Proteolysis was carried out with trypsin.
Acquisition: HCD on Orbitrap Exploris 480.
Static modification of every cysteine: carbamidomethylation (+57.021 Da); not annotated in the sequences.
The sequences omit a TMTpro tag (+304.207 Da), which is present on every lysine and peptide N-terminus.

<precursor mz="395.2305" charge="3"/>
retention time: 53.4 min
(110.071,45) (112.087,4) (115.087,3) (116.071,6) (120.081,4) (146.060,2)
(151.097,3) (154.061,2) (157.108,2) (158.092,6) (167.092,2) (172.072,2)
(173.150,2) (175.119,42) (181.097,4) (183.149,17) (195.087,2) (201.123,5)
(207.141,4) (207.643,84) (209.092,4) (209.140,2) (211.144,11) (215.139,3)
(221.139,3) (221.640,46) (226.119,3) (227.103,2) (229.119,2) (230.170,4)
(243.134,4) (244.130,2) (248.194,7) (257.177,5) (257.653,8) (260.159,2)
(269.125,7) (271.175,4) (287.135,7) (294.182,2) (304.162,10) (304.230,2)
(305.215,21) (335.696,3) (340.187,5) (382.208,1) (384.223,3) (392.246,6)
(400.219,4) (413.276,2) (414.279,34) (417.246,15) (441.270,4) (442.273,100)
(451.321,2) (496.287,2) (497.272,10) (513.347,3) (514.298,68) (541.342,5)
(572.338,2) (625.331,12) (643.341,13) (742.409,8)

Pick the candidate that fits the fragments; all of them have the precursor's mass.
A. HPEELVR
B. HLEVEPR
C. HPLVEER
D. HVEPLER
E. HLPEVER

D, that is, HVEPLER. Count the b and y ions that match: 4 for A, 4 for B, 5 for C, 13 for D and 5 for E.

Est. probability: 0.99
What each peak is:
ion	m/z
immonium H	110.071
immonium R-NH3	112.087
y1-H2O	157.108
y1-NH3	158.092
y1	175.119
int. PL-CO	183.149
int. VE-CO	201.123
int. EP-H2O	209.092
int. PL	211.144
int. LE-CO	215.139
b1²⁺	221.640
int. EP	227.103
int. VE	229.119
int. LE	243.134
y4²⁺	257.653
b2²⁺	271.175
y2-NH3	287.135
y2	304.162
tag ion	305.215
b3²⁺	335.696
int. EPL	340.187
b4²⁺	384.223
y3-NH3	400.219
a1	414.279
y3	417.246
b1	442.273
y4-H2O	496.287
y4-NH3	497.272
a2	513.347
y4	514.298
b2	541.342
y5-H2O	625.331
y5	643.341
y6	742.409